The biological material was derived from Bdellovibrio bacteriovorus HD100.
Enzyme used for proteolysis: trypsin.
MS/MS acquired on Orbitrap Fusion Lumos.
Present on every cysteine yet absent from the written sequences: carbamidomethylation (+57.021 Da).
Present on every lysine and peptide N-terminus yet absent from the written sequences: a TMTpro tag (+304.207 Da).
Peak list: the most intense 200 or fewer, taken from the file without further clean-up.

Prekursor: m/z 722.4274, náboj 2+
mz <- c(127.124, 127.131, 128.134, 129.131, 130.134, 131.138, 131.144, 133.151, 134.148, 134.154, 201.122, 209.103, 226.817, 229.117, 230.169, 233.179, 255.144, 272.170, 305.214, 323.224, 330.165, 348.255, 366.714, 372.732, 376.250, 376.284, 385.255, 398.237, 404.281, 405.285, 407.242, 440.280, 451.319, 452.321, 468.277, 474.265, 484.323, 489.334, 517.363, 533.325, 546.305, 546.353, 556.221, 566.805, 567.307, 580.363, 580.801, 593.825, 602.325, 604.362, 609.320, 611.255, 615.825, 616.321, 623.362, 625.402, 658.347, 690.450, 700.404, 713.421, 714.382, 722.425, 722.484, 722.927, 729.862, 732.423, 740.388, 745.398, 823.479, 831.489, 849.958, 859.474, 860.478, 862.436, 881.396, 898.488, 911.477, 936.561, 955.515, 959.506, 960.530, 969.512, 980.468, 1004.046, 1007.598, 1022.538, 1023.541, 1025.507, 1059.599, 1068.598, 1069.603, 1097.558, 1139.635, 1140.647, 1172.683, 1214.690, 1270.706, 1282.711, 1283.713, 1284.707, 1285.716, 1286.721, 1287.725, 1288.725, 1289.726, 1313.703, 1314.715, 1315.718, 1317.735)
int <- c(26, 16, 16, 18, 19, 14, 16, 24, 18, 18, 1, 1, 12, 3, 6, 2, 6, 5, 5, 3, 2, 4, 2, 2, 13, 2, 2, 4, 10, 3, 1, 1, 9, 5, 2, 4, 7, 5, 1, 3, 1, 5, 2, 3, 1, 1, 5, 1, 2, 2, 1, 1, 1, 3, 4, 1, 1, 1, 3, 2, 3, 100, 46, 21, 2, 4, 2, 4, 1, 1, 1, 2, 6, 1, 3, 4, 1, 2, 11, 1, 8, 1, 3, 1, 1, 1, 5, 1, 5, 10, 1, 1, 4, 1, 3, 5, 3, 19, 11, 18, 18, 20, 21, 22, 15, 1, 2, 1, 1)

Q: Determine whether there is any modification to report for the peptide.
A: No modification to report.

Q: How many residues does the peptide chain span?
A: It contains 11 residues.

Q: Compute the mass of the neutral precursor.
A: 1442.840 Da, found by subtracting 1.00728 from the m/z and multiplying the difference by 2.

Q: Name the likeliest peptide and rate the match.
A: ALGPTSEVLPR
Confidence in the match: 99%
Other contenders: none in contention

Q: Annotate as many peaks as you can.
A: 127.124 reporter ion, 127.131 reporter ion, 128.134 reporter ion, 129.131 reporter ion, 130.134 reporter ion, 131.138 reporter ion, 131.144 reporter ion, 133.151 reporter ion, 134.148 reporter ion, 134.154 reporter ion, 255.144 y2-NH3, 272.170 y2, 305.214 cleaved tag, 348.255 a1, 376.250 b1, 385.255 y3, 484.323 y4, 489.334 b2, 546.353 b3, 625.402 b4-H2O, 700.404 y6, 713.421 prec-H2O^2, 722.425 prec^2, 722.927 prec^2 13C, 831.489 b6, 898.488 y8, 955.515 y9, 960.530 b7, 1059.599 b8, 1068.598 y10, 1069.603 y10 13C, 1172.683 b9
Probable second peptide in the scan: LDAQQYHALTVGDK (3+, m/z 723.07): 451.319 y1, 533.325 b2, 604.362 b3, 623.362 y3, 732.423 b4, 823.479 y5, 860.478 b5, 936.561 y6, 1007.598 y7, 1023.541 b6